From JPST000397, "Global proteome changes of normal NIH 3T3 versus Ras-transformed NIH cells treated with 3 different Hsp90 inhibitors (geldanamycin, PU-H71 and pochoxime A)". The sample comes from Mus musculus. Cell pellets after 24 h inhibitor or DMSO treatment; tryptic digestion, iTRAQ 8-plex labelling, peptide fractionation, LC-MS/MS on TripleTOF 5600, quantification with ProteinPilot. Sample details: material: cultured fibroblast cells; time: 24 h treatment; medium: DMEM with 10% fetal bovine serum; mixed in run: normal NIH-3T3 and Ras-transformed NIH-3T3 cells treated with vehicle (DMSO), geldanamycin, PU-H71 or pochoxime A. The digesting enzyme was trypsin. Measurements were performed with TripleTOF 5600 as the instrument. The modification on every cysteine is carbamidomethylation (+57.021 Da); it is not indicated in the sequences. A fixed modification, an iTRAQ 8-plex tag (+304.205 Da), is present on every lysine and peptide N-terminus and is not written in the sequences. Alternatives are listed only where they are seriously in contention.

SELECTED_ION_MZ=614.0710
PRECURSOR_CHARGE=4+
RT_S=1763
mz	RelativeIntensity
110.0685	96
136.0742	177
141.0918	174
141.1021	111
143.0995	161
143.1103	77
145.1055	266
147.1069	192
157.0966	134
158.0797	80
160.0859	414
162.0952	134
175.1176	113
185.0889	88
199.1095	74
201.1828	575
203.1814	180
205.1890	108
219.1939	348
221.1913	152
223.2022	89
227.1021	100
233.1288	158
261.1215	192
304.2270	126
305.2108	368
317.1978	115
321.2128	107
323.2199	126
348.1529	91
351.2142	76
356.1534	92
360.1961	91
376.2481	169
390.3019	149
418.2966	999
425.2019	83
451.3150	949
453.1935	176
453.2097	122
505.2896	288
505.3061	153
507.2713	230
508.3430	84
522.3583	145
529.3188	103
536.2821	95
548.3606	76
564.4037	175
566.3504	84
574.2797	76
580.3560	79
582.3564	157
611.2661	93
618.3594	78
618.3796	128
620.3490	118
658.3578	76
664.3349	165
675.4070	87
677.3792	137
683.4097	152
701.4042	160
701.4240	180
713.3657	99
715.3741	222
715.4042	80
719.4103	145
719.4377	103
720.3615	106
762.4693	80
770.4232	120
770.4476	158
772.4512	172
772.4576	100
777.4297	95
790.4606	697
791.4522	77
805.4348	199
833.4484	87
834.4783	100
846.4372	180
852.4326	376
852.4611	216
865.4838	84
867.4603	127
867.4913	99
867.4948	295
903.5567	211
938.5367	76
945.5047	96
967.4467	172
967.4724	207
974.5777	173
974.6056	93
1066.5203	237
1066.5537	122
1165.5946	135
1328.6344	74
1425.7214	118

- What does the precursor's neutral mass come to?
  That works out to 2452.255 Da: (m/z − 1.00728) × 4.

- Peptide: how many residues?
  Number of residues: 20.

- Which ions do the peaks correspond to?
  175.12: y1 +R; 529.32: y5; 658.36: y6 +E; 715.37: y7 +G; 852.43: y8 +H; 967.45: y9 +D; 1066.52: y10 +V; 1165.59: y11 +V; 1328.63: y12 +Y; 1425.72: y13 +P; 713.37: y13++; 418.30: b1 +L; 852.46: b5-H2O; 390.30: a1; 110.07: immonium H; 136.07: immonium Y; 305.21: intact tag

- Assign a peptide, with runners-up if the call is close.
  1) LPPEEASPYVVDHGESGPLR | 99%

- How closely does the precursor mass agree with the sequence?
  Calculated m/z 614.0708 implies an error of +0.3 ppm.

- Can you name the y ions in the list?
  y1, y5, y6, y7, y8, y9, y10, y11, y12 and y13.

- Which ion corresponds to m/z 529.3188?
  The peak at m/z 529.3188 is assigned to y5, which represents the last 5 residues (SGPLR), charge 1+.

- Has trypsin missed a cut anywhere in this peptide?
  No missed sites.